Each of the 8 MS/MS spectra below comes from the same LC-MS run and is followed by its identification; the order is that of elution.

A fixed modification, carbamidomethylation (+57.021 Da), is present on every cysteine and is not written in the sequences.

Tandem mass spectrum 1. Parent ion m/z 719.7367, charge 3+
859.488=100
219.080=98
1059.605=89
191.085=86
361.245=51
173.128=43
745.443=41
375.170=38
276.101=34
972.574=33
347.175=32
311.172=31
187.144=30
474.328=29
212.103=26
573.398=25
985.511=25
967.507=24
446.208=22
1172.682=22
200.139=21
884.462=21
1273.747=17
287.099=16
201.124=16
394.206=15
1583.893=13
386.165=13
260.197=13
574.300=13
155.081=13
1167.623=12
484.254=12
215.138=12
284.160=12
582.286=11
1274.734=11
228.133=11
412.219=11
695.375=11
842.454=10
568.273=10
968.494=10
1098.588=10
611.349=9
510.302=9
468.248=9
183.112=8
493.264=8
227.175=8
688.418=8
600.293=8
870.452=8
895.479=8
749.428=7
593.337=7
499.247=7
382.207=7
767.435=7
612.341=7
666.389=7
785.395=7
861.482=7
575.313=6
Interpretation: M[Oxidation]AGVAKPNVTISINGDVITIK, 99%
Theoretical neutral mass: 2156.1875 Da; Precursor mass error: +0.4 ppm; Cleavages seen: 17 of 20
Interpreted peaks:
859.488=100 = y8
219.080=98 = b2
1059.605=89 = y10
191.085=86 = a2
361.245=51 = y3
173.128=43 = int. VT-CO
745.443=41 = y7
375.170=38 = b4
276.101=34 = b3
972.574=33 = y9
347.175=32 = a4
311.172=31 = b4-CH4SO
187.144=30 = int. TI-CO
474.328=29 = y4
212.103=26 = b3-CH4SO
573.398=25 = y5
985.511=25 = b10
967.507=24 = b10-H2O
446.208=22 = b5
1172.682=22 = y11
200.139=21 = int. AK
884.462=21 = b9
1273.747=17 = y12
287.099=16 = int. NGD
201.124=16 = int. VT
394.206=15 = ?
1583.893=13 = y15
386.165=13 = int. NGDV
260.197=13 = y2
574.300=13 = b6
155.081=13 = b2-CH4SO
1167.623=12 = b12-H2O
484.254=12 = b10-H2O++
215.138=12 = int. TI
284.160=12 = ?
582.286=11 = ?
1274.734=11 = ?
228.133=11 = int. IN
412.219=11 = int. PNVT
695.375=11 = ?
842.454=10 = b17++
568.273=10 = ?
968.494=10 = b10-NH3
1098.588=10 = b11
611.349=9 = ?
510.302=9 = b6-CH4SO
468.248=9 = ?
183.112=8 = int. VT-H2O
493.264=8 = b10++
227.175=8 = ?
688.418=8 = y6
600.293=8 = ?
870.452=8 = ?
895.479=8 = ?
749.428=7 = ?
593.337=7 = ?
499.247=7 = ?
382.207=7 = b5-CH4SO
767.435=7 = ?
612.341=7 = ?
666.389=7 = ?
785.395=7 = b8
861.482=7 = ?
575.313=6 = ?

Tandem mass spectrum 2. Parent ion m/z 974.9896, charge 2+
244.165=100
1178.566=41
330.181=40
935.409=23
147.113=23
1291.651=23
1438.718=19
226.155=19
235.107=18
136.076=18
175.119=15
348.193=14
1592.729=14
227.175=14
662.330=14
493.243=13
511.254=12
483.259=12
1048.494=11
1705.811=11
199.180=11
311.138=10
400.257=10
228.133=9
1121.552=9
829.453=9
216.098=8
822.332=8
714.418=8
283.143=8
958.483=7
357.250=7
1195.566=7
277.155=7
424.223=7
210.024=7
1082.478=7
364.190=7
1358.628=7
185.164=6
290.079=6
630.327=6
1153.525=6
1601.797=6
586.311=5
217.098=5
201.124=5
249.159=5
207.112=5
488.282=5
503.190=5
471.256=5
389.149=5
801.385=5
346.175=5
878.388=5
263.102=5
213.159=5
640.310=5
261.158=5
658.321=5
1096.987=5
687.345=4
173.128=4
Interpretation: FSLYFLGYEDKNDIPK, 99%
Theoretical neutral mass: 1947.9618 Da; Precursor mass error: +1.4 ppm; Cleavages seen: 11 of 15
Interpreted peaks:
244.165=100 = y2
1178.566=41 = y10
330.181=40 = b3-H2O
935.409=23 = ?
147.113=23 = y1
1291.651=23 = y11
1438.718=19 = y12
226.155=19 = y2-H2O
235.107=18 = b2
136.076=18 = immonium Y
175.119=15 = ?
348.193=14 = b3
1592.729=14 = b13
227.175=14 = ?
662.330=14 = ?
493.243=13 = b4-H2O
511.254=12 = b4
483.259=12 = a4
1048.494=11 = ?
1705.811=11 = b14
199.180=11 = ?
311.138=10 = int. YF
400.257=10 = ?
228.133=9 = ?
1121.552=9 = y9
829.453=9 = ?
216.098=8 = ?
822.332=8 = ?
714.418=8 = y6
283.143=8 = int. YF-CO
958.483=7 = y8
357.250=7 = y3
1195.566=7 = ?
277.155=7 = int. LY
424.223=7 = int. LYF
210.024=7 = ?
1082.478=7 = ?
364.190=7 = ?
1358.628=7 = ?
185.164=6 = ?
290.079=6 = ?
630.327=6 = a5
1153.525=6 = ?
1601.797=6 = y13
586.311=5 = ?
217.098=5 = b2-H2O
201.124=5 = int. SL
249.159=5 = int. LY-CO
207.112=5 = a2
488.282=5 = ?
503.190=5 = ?
471.256=5 = int. KNDI
389.149=5 = ?
801.385=5 = ?
346.175=5 = ?
878.388=5 = ?
263.102=5 = ?
213.159=5 = ?
640.310=5 = b5-H2O
261.158=5 = int. FL
658.321=5 = b5
1096.987=5 = ?
687.345=4 = ?
173.128=4 = int. SL-CO

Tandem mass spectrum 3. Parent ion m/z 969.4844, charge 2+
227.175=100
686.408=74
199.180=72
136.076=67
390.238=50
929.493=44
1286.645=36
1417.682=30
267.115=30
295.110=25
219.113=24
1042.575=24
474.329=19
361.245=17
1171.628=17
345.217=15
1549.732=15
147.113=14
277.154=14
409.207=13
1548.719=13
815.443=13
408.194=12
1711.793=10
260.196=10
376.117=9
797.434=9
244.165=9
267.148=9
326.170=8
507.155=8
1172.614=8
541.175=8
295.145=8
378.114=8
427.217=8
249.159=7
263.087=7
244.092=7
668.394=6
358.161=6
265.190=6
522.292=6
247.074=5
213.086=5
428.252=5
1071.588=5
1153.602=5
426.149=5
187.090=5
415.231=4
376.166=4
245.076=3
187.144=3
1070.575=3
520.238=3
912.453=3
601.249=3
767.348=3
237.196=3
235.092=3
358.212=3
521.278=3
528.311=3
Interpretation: ILYMMDEINEPDLTLK, 99%
Theoretical neutral mass: 1936.9526 Da; Precursor mass error: +0.9 ppm; Cleavages seen: 13 of 15
Interpreted peaks:
227.175=100 = b2
686.408=74 = y6
199.180=72 = a2
136.076=67 = immonium Y
390.238=50 = b3
929.493=44 = y8
1286.645=36 = y11
1417.682=30 = y12
267.115=30 = int. YM-CO
295.110=25 = int. YM
219.113=24 = ?
1042.575=24 = y9
474.329=19 = y4
361.245=17 = y3
1171.628=17 = y10
345.217=15 = ?
1549.732=15 = y13 13C
147.113=14 = y1
277.154=14 = int. LY
409.207=13 = ?
1548.719=13 = y13
815.443=13 = y7
408.194=12 = int. LYM
1711.793=10 = y14
260.196=10 = y2
376.117=9 = int. MDE
797.434=9 = y7-H2O
244.165=9 = ?
267.148=9 = ?
326.170=8 = int. PDL
507.155=8 = int. MMDE
1172.614=8 = ?
541.175=8 = int. YMMD
295.145=8 = ?
378.114=8 = int. MMD
427.217=8 = int. PDLT
249.159=7 = int. LY-CO
263.087=7 = int. MM
244.092=7 = int. NE
668.394=6 = y6-H2O
358.161=6 = int. DEI
265.190=6 = ?
522.292=6 = ?
247.074=5 = int. MD
213.086=5 = int. PD
428.252=5 = ?
1071.588=5 = ?
1153.602=5 = y10-H2O
426.149=5 = int. YMM
187.090=5 = ?
415.231=4 = ?
376.166=4 = ?
245.076=3 = int. DE
187.144=3 = ?
1070.575=3 = ?
520.238=3 = ?
912.453=3 = ?
601.249=3 = ?
767.348=3 = b6
237.196=3 = ?
235.092=3 = int. MM-CO
358.212=3 = ?
521.278=3 = b4
528.311=3 = ?

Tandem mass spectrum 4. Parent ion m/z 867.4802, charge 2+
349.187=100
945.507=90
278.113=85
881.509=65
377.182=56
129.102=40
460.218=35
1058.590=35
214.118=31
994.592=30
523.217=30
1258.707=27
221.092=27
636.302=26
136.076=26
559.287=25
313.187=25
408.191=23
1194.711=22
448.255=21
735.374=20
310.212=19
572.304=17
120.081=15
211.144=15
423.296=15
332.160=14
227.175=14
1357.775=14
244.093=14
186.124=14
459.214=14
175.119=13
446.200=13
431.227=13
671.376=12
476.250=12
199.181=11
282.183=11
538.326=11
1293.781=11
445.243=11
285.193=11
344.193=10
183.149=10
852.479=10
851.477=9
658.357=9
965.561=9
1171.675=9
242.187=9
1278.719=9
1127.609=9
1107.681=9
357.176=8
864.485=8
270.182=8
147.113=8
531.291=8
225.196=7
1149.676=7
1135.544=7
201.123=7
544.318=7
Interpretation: YGGVVSILPIVIDNM[Oxidation]K, 99%
Theoretical neutral mass: 1732.9433 Da; Precursor mass error: +1.4 ppm; Cleavages seen: 12 of 15
Interpreted peaks:
349.187=100 = a4
945.507=90 = y8
278.113=85 = b3
881.509=65 = y8-CH4SO
377.182=56 = b4
129.102=40 = y1-H2O
460.218=35 = ?
1058.590=35 = y9
214.118=31 = int. GGV
994.592=30 = y9-CH4SO
523.217=30 = y4
1258.707=27 = y11
221.092=27 = b2
636.302=26 = y5
136.076=26 = immonium Y
559.287=25 = ?
313.187=25 = int. GGVV
408.191=23 = y3
1194.711=22 = y11-CH4SO
448.255=21 = a5
735.374=20 = y6
310.212=19 = int. PIV
572.304=17 = y5-CH4SO
120.081=15 = ?
211.144=15 = ?
423.296=15 = int. LPIV
332.160=14 = ?
227.175=14 = ?
1357.775=14 = y12
244.093=14 = ?
186.124=14 = ?
459.214=14 = ?
175.119=13 = ?
446.200=13 = ?
431.227=13 = ?
671.376=12 = y6-CH4SO
476.250=12 = b5
199.181=11 = ?
282.183=11 = ?
538.326=11 = int. PIVID
1293.781=11 = y12-CH4SO
445.243=11 = ?
285.193=11 = ?
344.193=10 = y3-CH4SO
183.149=10 = ?
852.479=10 = ?
851.477=9 = ?
658.357=9 = b7-H2O
965.561=9 = ?
1171.675=9 = y10
242.187=9 = ?
1278.719=9 = ?
1127.609=9 = ?
1107.681=9 = y10-CH4SO
357.176=8 = ?
864.485=8 = ?
270.182=8 = ?
147.113=8 = y1
531.291=8 = ?
225.196=7 = ?
1149.676=7 = ?
1135.544=7 = ?
201.123=7 = ?
544.318=7 = ?

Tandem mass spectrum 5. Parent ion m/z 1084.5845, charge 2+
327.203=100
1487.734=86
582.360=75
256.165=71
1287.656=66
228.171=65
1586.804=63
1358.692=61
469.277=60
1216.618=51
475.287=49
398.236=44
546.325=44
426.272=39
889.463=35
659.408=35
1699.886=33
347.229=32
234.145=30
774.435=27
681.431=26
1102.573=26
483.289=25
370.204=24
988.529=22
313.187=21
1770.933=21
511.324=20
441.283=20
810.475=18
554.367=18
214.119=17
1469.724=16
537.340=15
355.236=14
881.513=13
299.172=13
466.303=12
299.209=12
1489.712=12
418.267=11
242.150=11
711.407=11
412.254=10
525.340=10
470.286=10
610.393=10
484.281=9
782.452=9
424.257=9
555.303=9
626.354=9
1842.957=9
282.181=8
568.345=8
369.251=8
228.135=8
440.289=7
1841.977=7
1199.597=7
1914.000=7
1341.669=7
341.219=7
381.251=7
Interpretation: LNIAADLVQASTPLEIPQM[Oxidation]K, 85%; alternatively LNIAADLVAQSTPLEIPQM[Oxidation]K, 5%
Two adjacent residues could be the other way round.
Theoretical neutral mass: 2167.1559 Da; Precursor mass error: -0.6 ppm; Cleavages seen: 6 of 19
Interpreted peaks (top candidate):
327.203=100 = ?
1487.734=86 = ?
582.360=75 = ?
256.165=71 = ?
1287.656=66 = ?
228.171=65 = ?
1586.804=63 = ?
1358.692=61 = y12
469.277=60 = ?
1216.618=51 = ?
475.287=49 = ?
398.236=44 = ?
546.325=44 = ?
426.272=39 = ?
889.463=35 = ?
659.408=35 = ?
1699.886=33 = ?
347.229=32 = ?
234.145=30 = ?
774.435=27 = ?
681.431=26 = ?
1102.573=26 = ?
483.289=25 = b5
370.204=24 = ?
988.529=22 = ?
313.187=21 = ?
1770.933=21 = ?
511.324=20 = ?
441.283=20 = ?
810.475=18 = b8
554.367=18 = ?
214.119=17 = ?
1469.724=16 = ?
537.340=15 = ?
355.236=14 = ?
881.513=13 = ?
299.172=13 = ?
466.303=12 = ?
299.209=12 = ?
1489.712=12 = ?
418.267=11 = ?
242.150=11 = ?
711.407=11 = b7
412.254=10 = b4
525.340=10 = ?
470.286=10 = ?
610.393=10 = ?
484.281=9 = ?
782.452=9 = ?
424.257=9 = ?
555.303=9 = ?
626.354=9 = ?
1842.957=9 = ?
282.181=8 = ?
568.345=8 = y5-CH4SO
369.251=8 = ?
228.135=8 = b2
440.289=7 = ?
1841.977=7 = ?
1199.597=7 = ?
1914.000=7 = ?
1341.669=7 = y12-NH3
341.219=7 = b3
381.251=7 = ?

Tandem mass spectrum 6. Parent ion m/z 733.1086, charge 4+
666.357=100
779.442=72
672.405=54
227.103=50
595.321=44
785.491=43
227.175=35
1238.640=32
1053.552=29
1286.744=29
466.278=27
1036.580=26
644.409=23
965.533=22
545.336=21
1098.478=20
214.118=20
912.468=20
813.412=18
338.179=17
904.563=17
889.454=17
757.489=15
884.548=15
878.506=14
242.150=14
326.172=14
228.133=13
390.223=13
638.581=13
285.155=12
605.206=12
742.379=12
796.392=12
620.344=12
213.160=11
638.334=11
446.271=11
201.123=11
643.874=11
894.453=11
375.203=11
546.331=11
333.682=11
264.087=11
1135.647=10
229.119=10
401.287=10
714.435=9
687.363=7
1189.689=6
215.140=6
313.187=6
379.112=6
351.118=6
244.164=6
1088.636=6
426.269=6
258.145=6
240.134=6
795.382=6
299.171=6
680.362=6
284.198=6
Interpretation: EYSPEVHSAVDKFM[Oxidation]SAVASVLAEKYR, 90%
Theoretical neutral mass: 2928.4328 Da; Precursor mass error: -9.4 ppm; Cleavages seen: 11 of 25
Interpreted peaks:
666.357=100 = y5
779.442=72 = y6
672.405=54 = ?
227.103=50 = ?
595.321=44 = y4
785.491=43 = ?
227.175=35 = ?
1238.640=32 = ?
1053.552=29 = ?
1286.744=29 = ?
466.278=27 = y3
1036.580=26 = y9
644.409=23 = ?
965.533=22 = y8
545.336=21 = ?
1098.478=20 = ?
214.118=20 = ?
912.468=20 = ?
813.412=18 = ?
338.179=17 = y2
904.563=17 = ?
889.454=17 = ?
757.489=15 = ?
884.548=15 = ?
878.506=14 = y7
242.150=14 = int. AVA
326.172=14 = int. PEV
228.133=13 = ?
390.223=13 = y6++
638.581=13 = y23++++ 13C
285.155=12 = ?
605.206=12 = ?
742.379=12 = y20+++
796.392=12 = ?
620.344=12 = ?
213.160=11 = ?
638.334=11 = y23++++
446.271=11 = ?
201.123=11 = ?
643.874=11 = ?
894.453=11 = ?
375.203=11 = ?
546.331=11 = ?
333.682=11 = y5++
264.087=11 = ?
1135.647=10 = y10
229.119=10 = ?
401.287=10 = ?
714.435=9 = ?
687.363=7 = ?
1189.689=6 = ?
215.140=6 = ?
313.187=6 = ?
379.112=6 = ?
351.118=6 = ?
244.164=6 = ?
1088.636=6 = ?
426.269=6 = ?
258.145=6 = int. SAV
240.134=6 = int. SAV-H2O
795.382=6 = ?
299.171=6 = ?
680.362=6 = ?
284.198=6 = int. VLA

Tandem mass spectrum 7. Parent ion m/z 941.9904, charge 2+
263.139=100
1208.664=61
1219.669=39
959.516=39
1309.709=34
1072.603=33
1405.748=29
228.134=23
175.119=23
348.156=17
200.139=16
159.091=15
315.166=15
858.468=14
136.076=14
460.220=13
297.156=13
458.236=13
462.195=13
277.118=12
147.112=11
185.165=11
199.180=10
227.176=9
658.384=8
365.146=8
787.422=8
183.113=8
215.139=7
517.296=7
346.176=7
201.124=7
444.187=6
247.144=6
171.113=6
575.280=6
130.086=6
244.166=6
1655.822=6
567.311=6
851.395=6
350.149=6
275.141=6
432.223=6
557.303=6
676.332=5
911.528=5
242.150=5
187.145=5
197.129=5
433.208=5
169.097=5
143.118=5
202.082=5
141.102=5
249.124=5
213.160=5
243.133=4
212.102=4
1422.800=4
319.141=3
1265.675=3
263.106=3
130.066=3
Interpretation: INSYWFITAEQLIER, 99%
Theoretical neutral mass: 1881.9625 Da; Precursor mass error: +2.0 ppm; Cleavages seen: 9 of 14
Interpreted peaks:
263.139=100 = ?
1208.664=61 = ?
1219.669=39 = y10
959.516=39 = y8
1309.709=34 = ?
1072.603=33 = y9
1405.748=29 = y11
228.134=23 = b2
175.119=23 = y1
348.156=17 = ?
200.139=16 = a2
159.091=15 = immonium W
315.166=15 = b3
858.468=14 = y7
136.076=14 = immonium Y
460.220=13 = b4-H2O
297.156=13 = b3-H2O
458.236=13 = ?
462.195=13 = ?
277.118=12 = ?
147.112=11 = ?
185.165=11 = ?
199.180=10 = ?
227.176=9 = ?
658.384=8 = y5
365.146=8 = int. NSY
787.422=8 = ?
183.113=8 = ?
215.139=7 = ?
517.296=7 = ?
346.176=7 = ?
201.124=7 = ?
444.187=6 = ?
247.144=6 = ?
171.113=6 = ?
575.280=6 = ?
130.086=6 = ?
244.166=6 = ?
1655.822=6 = ?
567.311=6 = ?
851.395=6 = ?
350.149=6 = ?
275.141=6 = ?
432.223=6 = ?
557.303=6 = ?
676.332=5 = ?
911.528=5 = ?
242.150=5 = ?
187.145=5 = ?
197.129=5 = ?
433.208=5 = ?
169.097=5 = ?
143.118=5 = ?
202.082=5 = ?
141.102=5 = ?
249.124=5 = ?
213.160=5 = ?
243.133=4 = ?
212.102=4 = ?
1422.800=4 = ?
319.141=3 = ?
1265.675=3 = ?
263.106=3 = ?
130.066=3 = ?

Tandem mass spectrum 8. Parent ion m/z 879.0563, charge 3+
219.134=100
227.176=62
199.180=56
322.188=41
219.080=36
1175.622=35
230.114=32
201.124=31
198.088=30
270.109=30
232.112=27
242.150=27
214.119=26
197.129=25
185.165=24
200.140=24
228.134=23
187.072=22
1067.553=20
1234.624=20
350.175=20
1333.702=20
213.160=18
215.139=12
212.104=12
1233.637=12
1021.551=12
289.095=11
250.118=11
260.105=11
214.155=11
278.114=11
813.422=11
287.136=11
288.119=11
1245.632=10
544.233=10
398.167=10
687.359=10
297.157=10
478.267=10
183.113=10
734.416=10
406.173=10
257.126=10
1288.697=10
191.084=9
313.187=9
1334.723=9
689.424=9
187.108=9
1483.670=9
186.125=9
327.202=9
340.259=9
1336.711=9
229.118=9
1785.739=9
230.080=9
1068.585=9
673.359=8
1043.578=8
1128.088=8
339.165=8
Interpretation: DATQQGFVNFHYDDFIQCVMSI, 90%
Theoretical neutral mass: 2634.1519 Da; Precursor mass error: -1.8 ppm; Cleavages seen: 6 of 21
Interpreted peaks:
219.134=100 = y2
227.176=62 = ?
199.180=56 = ?
322.188=41 = ?
219.080=36 = ?
1175.622=35 = ?
230.114=32 = ?
201.124=31 = y2-H2O
198.088=30 = ?
270.109=30 = b3-H2O
232.112=27 = ?
242.150=27 = ?
214.119=26 = ?
197.129=25 = ?
185.165=24 = ?
200.140=24 = ?
228.134=23 = ?
187.072=22 = b2
1067.553=20 = ?
1234.624=20 = ?
350.175=20 = y3
1333.702=20 = ?
213.160=18 = ?
215.139=12 = ?
212.104=12 = ?
1233.637=12 = ?
1021.551=12 = ?
289.095=11 = ?
250.118=11 = ?
260.105=11 = ?
214.155=11 = ?
278.114=11 = ?
813.422=11 = ?
287.136=11 = ?
288.119=11 = b3
1245.632=10 = ?
544.233=10 = b5
398.167=10 = b4-H2O
687.359=10 = ?
297.157=10 = ?
478.267=10 = ?
183.113=10 = ?
734.416=10 = ?
406.173=10 = ?
257.126=10 = ?
1288.697=10 = ?
191.084=9 = ?
313.187=9 = ?
1334.723=9 = ?
689.424=9 = ?
187.108=9 = ?
1483.670=9 = ?
186.125=9 = ?
327.202=9 = ?
340.259=9 = ?
1336.711=9 = ?
229.118=9 = ?
1785.739=9 = b15
230.080=9 = ?
1068.585=9 = ?
673.359=8 = ?
1043.578=8 = ?
1128.088=8 = ?
339.165=8 = ?

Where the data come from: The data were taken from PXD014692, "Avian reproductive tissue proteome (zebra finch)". Organism: Taeniopygia guttata. The study characterises the germline-restricted chromosome (GRC) of the zebra finch and tests whether GRC-linked gene paralogs are translated. Testes from seven males and ovaries from two females were analysed by gel-fractionated shotgun proteomics, searching for peptides specific to GRC-linked versus autosomal paralogs. Conditions of this sample: run type: fraction series; extract: RIPA buffer protein extract, SDS-PAGE in-gel tryptic digest. Digestion was done with trypsin. Fragment spectra were generated by HCD and measured on Q Exactive.